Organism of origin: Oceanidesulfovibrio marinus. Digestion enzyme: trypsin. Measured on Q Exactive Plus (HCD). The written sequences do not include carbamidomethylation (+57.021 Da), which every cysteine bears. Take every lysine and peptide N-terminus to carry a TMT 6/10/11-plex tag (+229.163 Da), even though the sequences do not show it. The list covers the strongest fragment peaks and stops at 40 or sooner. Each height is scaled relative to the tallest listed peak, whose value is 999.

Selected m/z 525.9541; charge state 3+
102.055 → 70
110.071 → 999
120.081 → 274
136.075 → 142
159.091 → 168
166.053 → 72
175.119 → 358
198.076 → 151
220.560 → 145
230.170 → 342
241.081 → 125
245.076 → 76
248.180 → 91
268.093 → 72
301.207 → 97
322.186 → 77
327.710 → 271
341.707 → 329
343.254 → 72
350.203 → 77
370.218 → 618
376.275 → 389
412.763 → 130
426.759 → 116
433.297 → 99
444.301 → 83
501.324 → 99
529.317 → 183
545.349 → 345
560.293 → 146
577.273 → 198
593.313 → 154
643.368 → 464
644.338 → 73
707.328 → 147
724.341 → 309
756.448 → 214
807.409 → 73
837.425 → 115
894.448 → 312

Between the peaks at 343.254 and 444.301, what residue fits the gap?
Observed 101.047, residue mass 101.048, matched to threonine (T).

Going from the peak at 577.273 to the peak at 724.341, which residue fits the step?
The peaks are 147.068 apart, matching phenylalanine (F) with residue mass 147.068.

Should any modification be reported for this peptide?
No, there is none to report.

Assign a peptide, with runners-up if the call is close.
1) LTTHGLFSWER, probability 0.99

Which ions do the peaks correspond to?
[(102.055, "immonium E"), (110.071, "immonium H"), (120.081, "immonium F"), (159.091, "immonium W"), (175.119, "y_1"), (230.170, "whole tag"), (341.707, "b_4++"), (343.254, "b_1"), (370.218, "b_5++"), (426.759, "b_6++"), (444.301, "b_2"), (545.349, "b_3"), (577.273, "y_4"), (724.341, "y_5"), (837.425, "y_6"), (894.448, "y_7")]

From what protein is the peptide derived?
HhH-GPD domain-containing protein (E8L03_16755, A0ABX6NLH2), residues 9 to 19.

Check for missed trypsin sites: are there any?
Missed cleavages: none.

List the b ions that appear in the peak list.
b1, b2, b3, b4, b5 and b6.